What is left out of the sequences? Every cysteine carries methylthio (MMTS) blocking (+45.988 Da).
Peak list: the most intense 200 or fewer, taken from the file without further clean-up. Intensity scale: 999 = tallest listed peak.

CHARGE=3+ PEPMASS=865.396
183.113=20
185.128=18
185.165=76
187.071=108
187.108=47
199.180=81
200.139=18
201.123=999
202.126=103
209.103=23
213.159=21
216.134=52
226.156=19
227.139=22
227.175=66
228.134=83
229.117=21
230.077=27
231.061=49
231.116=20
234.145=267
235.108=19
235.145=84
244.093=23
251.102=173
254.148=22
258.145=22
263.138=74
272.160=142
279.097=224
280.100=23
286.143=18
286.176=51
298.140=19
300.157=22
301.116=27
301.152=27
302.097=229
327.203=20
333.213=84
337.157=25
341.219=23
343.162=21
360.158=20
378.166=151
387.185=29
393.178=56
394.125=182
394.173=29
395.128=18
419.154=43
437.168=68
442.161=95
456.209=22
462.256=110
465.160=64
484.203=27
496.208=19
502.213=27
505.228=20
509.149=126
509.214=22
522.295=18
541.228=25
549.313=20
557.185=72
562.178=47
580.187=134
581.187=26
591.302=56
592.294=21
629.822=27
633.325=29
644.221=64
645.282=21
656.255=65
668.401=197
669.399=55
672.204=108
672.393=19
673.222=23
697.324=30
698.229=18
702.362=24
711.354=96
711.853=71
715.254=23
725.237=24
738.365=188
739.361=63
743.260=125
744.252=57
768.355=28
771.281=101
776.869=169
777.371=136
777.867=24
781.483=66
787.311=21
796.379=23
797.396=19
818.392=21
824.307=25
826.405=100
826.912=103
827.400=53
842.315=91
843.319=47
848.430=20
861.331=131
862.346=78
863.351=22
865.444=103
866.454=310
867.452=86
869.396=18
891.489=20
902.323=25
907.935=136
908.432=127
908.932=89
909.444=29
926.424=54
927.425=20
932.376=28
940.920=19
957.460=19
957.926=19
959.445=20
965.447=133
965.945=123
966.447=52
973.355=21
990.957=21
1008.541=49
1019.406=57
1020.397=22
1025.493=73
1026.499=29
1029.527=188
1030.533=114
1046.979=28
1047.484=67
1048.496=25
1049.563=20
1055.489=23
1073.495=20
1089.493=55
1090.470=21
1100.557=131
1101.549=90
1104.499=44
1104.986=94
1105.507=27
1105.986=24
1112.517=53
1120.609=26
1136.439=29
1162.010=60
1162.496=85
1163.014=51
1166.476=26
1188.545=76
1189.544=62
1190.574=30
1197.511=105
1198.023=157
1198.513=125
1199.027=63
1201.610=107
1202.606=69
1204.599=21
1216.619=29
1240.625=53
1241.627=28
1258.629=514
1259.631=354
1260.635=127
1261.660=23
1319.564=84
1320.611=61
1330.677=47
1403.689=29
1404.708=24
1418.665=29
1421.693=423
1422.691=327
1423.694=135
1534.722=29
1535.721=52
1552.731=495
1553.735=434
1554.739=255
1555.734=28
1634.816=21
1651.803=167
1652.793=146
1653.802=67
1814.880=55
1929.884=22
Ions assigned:
234.145  y2
333.213  y3
462.256  y4
591.302  y5
738.365  y6
1029.527  y8
1100.557  y9
1201.610  y10
1258.629  y11
629.822  y11++
1421.693  y12
711.354  y12++
1552.731  y13
776.869  y13++
1651.803  y14
826.405  y14++
1814.880  y15
907.935  y15++
1929.884  y16
965.447  y16++
1046.979  y17++
1104.499  y18++
1162.010  y19++
1197.511  y20++
201.123  b2
272.160  b3
387.185  b4
502.213  b5
216.134  y2-H2O
592.294  y10-H2O++
1240.625  y11-H2O
1403.689  y12-H2O
1534.722  y13-H2O
1535.721  y13-NH3
768.355  y13-NH3++
183.113  b2-H2O
254.148  b3-H2O
484.203  b5-H2O
185.128  LA internal
187.071  AD internal
187.108  VS internal
229.117  EV internal
231.061  DD internal
231.116  VM internal
235.108  AY internal
235.145  YV-CO internal
251.102  DY-CO internal
263.138  YV internal
279.097  DY internal
300.157  LAD internal
302.097  ADD internal
378.166  DYV internal
393.178  YGTA internal
394.125  DDY internal
442.161  YDY internal
465.160  ADDY internal
505.228  FEEV internal
509.149  DDYD internal
541.228  YDYV internal
557.185  DYDY internal
202.126  b2 M+1
280.100  DY internal M+1
395.128  DDY internal M+1
711.853  y12++ M+1
777.371  y13++ M+1
777.867  y13++ M+2
826.912  y14++ M+1
908.432  y15++ M+1
908.932  y15++ M+2
965.945  y16++ M+1
966.447  y16++ M+2
1030.533  y8 M+1
1047.484  y17++ M+1
1198.023  y20++ M+1
1202.606  y10 M+1
1241.627  y11-H2O M+1
1259.631  y11 M+1
1260.635  y11 M+2
1422.691  y12 M+1
1423.694  y12 M+2
1553.735  y13 M+1
1554.739  y13 M+2
1555.734  y13 M+3
1652.793  y14 M+1
1653.802  y14 M+2
Matches:
  SLADDYDYVMYGTAYKFEEVSK (prob. 0.99)
Mods: none; Calculated monoisotopic mass: 2593.1570 Da; Backbone bonds with an ion: 18 of 21; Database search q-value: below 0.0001; Organism: Saccharomyces cerevisiae

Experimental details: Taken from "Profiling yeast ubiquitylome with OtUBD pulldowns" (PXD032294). This sample is of Saccharomyces cerevisiae origin. The study tests an affinity resin built from a high-affinity ubiquitin-binding domain (OtUBD) for enriching ubiquitylated proteins from budding yeast lysates. One experiment compares OtUBD resin with a control resin under native and denaturing lysis. A second compares OtUBD-enriched ubiquitylomes of wild-type yeast with E3 ligase deletion strains (bre1Δ, pib1Δ) by label-free quantitation. Experimental condition: material: whole cell lysate, affinity pulldown eluate; medium: YPD; time: mid-exponential phase. Proteolytic enzyme: trypsin. Spectra from Q Exactive.